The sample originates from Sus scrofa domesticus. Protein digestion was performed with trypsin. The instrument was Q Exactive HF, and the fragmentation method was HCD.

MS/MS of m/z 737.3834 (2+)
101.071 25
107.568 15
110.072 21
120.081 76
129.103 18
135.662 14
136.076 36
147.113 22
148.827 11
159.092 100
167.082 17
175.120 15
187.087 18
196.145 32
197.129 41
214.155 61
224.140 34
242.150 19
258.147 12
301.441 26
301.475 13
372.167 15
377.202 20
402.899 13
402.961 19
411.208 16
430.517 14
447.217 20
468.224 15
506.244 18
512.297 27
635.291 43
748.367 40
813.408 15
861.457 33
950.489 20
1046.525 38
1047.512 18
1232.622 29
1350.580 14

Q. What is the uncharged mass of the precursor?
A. Taking the proton mass 1.00728 off the m/z and then multiplying by 2 gives 1472.752 Da.

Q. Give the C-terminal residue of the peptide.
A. Lysine, symbol K.

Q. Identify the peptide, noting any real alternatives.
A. QLWGQLIEETEK
Probability: 99%

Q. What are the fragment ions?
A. 147.113 [y1], 377.202 [y3], 506.244 [y4], 635.291 [y5], 748.367 [y6], 861.457 [y7], 1046.525 [y9], 1232.622 [y10], 242.150 [b2], 129.103 [y1-H2O], 258.147 [y2-H2O], 224.140 [b2-H2O], 411.208 [b3-NH3], 468.224 [b4-NH3], 101.071 [a1], 214.155 [a2], 372.167 [internal-WGQ], 159.092 [imm W]

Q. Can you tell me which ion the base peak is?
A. The identity of the m/z 159.092 peak is imm W: the immonium ion of tryptophan.

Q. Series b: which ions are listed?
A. b2.

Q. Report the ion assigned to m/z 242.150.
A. m/z 242.150 is labelled b2, which refers to the first 2 residues (QL), charge 1+.

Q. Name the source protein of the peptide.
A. Spectrin beta chain (A0A480YNX2), residues 1581 to 1592; number of other genes with the same peptide: 9.